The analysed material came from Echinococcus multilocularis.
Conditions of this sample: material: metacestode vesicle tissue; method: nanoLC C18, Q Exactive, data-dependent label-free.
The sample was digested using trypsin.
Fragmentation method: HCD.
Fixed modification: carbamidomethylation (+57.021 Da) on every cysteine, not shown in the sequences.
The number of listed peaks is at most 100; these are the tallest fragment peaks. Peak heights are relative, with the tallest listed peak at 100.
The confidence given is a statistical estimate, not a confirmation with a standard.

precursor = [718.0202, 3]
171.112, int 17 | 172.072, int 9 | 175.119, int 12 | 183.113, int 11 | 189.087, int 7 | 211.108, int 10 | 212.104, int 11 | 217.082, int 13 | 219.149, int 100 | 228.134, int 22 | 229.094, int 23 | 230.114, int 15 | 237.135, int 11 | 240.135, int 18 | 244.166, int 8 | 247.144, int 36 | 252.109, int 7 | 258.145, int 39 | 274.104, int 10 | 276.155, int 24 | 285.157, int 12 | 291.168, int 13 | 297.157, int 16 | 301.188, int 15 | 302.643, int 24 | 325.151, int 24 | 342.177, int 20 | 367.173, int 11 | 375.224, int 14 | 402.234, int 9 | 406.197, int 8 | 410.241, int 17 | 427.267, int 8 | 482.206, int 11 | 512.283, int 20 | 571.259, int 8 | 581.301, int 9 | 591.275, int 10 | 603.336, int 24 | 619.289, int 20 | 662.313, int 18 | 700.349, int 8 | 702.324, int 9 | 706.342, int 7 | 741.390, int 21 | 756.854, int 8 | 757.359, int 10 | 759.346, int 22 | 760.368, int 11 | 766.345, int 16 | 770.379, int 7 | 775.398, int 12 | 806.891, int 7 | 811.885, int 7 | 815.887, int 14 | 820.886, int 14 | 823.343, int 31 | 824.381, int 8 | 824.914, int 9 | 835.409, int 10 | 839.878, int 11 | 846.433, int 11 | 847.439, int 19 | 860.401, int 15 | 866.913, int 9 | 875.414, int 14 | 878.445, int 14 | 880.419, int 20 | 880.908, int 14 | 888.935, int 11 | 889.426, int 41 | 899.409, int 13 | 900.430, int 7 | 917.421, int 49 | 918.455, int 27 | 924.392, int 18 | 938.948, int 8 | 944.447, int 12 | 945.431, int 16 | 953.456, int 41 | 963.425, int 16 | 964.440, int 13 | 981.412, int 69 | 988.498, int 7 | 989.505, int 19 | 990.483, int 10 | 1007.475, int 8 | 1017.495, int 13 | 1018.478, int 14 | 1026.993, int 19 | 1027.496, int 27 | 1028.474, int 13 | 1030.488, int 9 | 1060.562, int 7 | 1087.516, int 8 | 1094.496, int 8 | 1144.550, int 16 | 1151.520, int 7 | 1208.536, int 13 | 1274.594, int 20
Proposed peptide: VFEEVRQEQEHTQHVEK 99%
Mods: none
Chemical formula: C92H142N28O32
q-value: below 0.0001
Species: Echinococcus multilocularis
Ion assignments: 219.149 [a2]; 247.144 [b2]; 258.145 [y2-H2O]; 276.155 [y2]; 367.173 [int HTQ]; 375.224 [y3]; 512.283 [y4]; 706.342 [b11^2]; 741.390 [y6]; 756.854 [b12^2]; 757.359 [b12^2 M+1]; 811.885 [b13-H2O^2]; 815.887 [y13-NH3^2]; 820.886 [b13^2]; 878.445 [y7]; 880.419 [b14-H2O^2]; 880.908 [b14-NH3^2]; 888.935 [y14^2]; 889.426 [b14^2]; 938.948 [b15^2]; 944.447 [y15-H2O^2]; 953.456 [y15^2]; 989.505 [a8]; 1007.475 [y8]; 1017.495 [b8]; 1018.478 [y16-NH3^2]; 1026.993 [y16^2]; 1027.496 [y16^2 M+1]; 1274.594 [b10]